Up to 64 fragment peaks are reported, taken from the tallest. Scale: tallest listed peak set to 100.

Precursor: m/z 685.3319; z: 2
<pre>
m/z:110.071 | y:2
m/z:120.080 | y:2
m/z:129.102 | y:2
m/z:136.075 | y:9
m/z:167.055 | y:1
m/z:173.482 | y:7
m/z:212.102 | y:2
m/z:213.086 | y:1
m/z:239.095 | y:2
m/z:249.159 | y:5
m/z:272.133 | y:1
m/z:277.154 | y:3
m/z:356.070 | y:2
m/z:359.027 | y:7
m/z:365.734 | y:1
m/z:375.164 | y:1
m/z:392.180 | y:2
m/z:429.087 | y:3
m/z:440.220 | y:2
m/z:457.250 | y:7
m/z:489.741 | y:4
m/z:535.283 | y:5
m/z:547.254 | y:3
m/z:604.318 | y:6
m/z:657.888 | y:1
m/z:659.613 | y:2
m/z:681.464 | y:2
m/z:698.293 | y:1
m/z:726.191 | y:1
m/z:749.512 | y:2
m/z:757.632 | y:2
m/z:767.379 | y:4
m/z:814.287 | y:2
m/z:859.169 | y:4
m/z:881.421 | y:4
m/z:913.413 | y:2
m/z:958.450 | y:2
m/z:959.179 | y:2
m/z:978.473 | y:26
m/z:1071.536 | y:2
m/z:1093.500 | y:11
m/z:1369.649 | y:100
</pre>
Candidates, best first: {"YLDPNYFPANR": "99%"}
Modifications: none | Calculated monoisotopic mass: 1368.6463 Da | Error: +2.2 ppm | Explained intensity: 77% | Protein's organism: Homo sapiens | Precursor neutral mass: 1368.649 Da
Labelled peaks: {"120.080": "immonium F", "136.075": "immonium Y", "249.159": "a2", "272.133": "y2-NH3", "277.154": "b2", "375.164": "int(PNY)", "392.180": "b3", "440.220": "y4-NH3", "457.250": "y4", "489.741": "y8 2+", "547.254": "y9 2+", "604.318": "y5", "767.379": "y6", "881.421": "y7", "913.413": "b7", "978.473": "y8", "1093.500": "y9", "1369.649": "prec"}

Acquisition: The analysed material came from Homo sapiens. Sample details: run type: fraction series; strain: SK-N-MC expressing HLA-A*02:01; material: cells; health: Ewing sarcoma; treatment: untreated; extract: HLA class I peptides (bb7.2 immunoprecipitation); fraction: 9. Keep in mind that nobody digested this sample with a protease before measuring it. The instrument in this experiment was Orbitrap Fusion.